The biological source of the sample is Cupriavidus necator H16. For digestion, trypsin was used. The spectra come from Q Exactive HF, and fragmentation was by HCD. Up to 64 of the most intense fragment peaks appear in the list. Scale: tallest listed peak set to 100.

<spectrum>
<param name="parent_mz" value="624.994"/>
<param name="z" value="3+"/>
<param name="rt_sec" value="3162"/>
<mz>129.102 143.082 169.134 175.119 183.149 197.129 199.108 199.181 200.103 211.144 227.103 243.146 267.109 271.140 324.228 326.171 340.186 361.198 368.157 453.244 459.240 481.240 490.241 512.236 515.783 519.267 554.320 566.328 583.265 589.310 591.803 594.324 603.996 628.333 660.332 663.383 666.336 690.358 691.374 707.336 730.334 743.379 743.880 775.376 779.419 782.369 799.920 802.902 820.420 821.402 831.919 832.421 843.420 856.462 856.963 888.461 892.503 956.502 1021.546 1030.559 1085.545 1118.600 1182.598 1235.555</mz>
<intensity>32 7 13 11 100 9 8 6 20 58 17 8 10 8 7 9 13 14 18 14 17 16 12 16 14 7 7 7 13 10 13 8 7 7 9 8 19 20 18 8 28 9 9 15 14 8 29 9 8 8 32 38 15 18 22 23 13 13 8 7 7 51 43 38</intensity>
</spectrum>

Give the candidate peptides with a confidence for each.
PLITEHPELIFNFM(+15.99)R
Assignment confidence: 0.99

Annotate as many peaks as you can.
175.119 is y1, 183.149 is a2, 199.108 is PE-CO internal, 211.144 is b2, 227.103 is PE internal, 267.109 is EH internal, 324.228 is b3, 340.186 is PEL internal, 368.157 is TEH internal, 459.240 is b8++, 481.240 is ITEH internal, 515.783 is b9++, 519.267 is y4-CH4SO, 554.320 is b5, 583.265 is y4, 591.803 is y9++, 628.333 is y10-CH4SO++, 660.332 is y10++, 663.383 is a6, 666.336 is y5-CH4SO, 691.374 is b6, 730.334 is y5, 743.379 is y12-CH4SO++, 743.880 is y12-CH4SO++ iso1, 775.376 is y12++, 779.419 is y6-CH4SO, 799.920 is y13-CH4SO++, 831.919 is y13++, 832.421 is y13++ iso1, 843.420 is y6, 856.462 is y14-CH4SO++, 856.963 is y14-CH4SO++ iso1, 888.461 is y14++, 892.503 is y7-CH4SO, 956.502 is y7, 1021.546 is y8-CH4SO, 1030.559 is b9, 1085.545 is y8, 1118.600 is y9-CH4SO, 1182.598 is y9

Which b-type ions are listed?
b2, b3, b5, b6, b8 and b9.

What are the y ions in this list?
y1, y4, y5, y6, y7, y8, y9, y10, y12, y13 and y14.

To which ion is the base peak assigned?
At m/z 183.149 the ion is a2, which denotes the first 2 residues (PL), charge 1+, minus CO.

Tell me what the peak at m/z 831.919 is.
That peak, m/z 831.919, is y13++: the last 13 residues (ITEHPELIFNFMR), charge 2+.